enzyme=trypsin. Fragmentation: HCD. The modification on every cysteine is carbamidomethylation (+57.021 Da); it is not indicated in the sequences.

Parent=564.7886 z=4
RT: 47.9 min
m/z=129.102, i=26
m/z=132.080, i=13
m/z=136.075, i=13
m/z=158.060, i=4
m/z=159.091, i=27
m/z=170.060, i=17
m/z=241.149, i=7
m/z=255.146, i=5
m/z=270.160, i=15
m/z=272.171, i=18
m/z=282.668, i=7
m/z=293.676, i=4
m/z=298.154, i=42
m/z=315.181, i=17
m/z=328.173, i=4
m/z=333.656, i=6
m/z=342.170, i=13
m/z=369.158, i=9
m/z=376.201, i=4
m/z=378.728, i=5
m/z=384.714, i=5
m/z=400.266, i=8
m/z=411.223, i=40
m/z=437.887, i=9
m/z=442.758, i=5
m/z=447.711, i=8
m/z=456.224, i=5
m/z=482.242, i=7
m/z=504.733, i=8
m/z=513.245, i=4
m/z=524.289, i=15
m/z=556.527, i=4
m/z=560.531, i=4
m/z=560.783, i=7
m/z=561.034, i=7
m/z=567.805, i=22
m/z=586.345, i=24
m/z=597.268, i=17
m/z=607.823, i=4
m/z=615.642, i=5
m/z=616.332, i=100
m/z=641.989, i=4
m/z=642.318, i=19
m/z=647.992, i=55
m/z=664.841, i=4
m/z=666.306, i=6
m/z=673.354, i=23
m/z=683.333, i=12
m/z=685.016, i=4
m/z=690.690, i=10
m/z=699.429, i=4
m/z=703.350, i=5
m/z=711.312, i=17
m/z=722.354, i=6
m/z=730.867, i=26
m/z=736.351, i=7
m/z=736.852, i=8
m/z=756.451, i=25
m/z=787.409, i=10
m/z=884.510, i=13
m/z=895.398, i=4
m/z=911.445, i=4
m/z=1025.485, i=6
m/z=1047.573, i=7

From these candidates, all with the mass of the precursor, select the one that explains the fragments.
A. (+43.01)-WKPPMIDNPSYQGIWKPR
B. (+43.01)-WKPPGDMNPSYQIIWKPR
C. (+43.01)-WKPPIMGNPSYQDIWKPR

Option A.

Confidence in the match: confident, 99%
What each peak is:
136.075 → Imm-Y
159.091 → Imm-W
255.146 → y2-NH3+
272.171 → y2+
293.676 → y4++
315.181 → int WK
333.656 → b5-NH3++
342.170 → b5++
378.728 → y6++
400.266 → y3+
411.223 → y10+++
442.758 → y7++
447.711 → b7-NH3++
456.224 → b7++
504.733 → b8-NH3++
513.245 → b8++
524.289 → y8++
560.531 → parent-NH3++++
560.783 → parent-NH3++++ M+1
561.034 → parent-NH3++++ M+2
567.805 → y9++
586.345 → y4+
607.823 → y10-NH3++
616.332 → y10++
664.841 → y11-NH3++
666.306 → b5-NH3+
673.354 → y11++
683.333 → b5+
699.429 → y5+
722.354 → y12-NH3++
730.867 → y12++
756.451 → y6+
787.409 → y13++
884.510 → y7+
911.445 → b7+
1025.485 → b8+
1047.573 → y8+